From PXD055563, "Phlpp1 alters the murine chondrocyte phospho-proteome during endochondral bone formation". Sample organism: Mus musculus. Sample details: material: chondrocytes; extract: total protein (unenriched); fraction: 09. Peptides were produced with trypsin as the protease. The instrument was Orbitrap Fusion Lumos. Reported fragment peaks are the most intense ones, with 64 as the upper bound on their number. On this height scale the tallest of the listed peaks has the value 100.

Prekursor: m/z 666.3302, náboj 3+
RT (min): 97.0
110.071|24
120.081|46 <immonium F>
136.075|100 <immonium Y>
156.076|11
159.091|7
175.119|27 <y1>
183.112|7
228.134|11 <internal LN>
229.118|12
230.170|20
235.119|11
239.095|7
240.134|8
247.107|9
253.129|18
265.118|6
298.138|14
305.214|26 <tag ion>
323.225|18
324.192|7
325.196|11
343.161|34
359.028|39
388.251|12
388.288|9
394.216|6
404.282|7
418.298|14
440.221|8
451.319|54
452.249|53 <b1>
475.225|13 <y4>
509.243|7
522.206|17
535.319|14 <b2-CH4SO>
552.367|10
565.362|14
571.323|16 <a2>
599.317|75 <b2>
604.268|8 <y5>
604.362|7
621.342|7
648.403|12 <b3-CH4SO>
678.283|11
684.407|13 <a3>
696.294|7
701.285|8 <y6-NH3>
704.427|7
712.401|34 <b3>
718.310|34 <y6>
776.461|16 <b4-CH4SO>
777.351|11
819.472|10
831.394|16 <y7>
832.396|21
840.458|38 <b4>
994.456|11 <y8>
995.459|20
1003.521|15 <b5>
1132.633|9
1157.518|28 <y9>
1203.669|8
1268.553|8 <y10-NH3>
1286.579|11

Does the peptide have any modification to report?
Yes, modified as follows: a TMTpro tag on the N-terminus and oxidation on M1.

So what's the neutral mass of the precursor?
The m/z less the proton mass (1.00728), all multiplied by 3, is 1995.969 Da.

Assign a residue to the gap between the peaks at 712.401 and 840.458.
Here the gap is 128.057, a match for glutamine (Q) with its residue mass of 128.059.

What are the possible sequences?
1) [TMTpro]-M[Oxidation]FLQYYLNEQGDR (confident, 99%)

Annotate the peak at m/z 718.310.
m/z 718.310 corresponds to y6, i.e. the last 6 residues (NEQGDR), charge 1+.

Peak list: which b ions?
b1, b2, b3, b4 and b5.

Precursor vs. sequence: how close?
The error is +0.1 ppm relative to the theoretical m/z of 666.3301.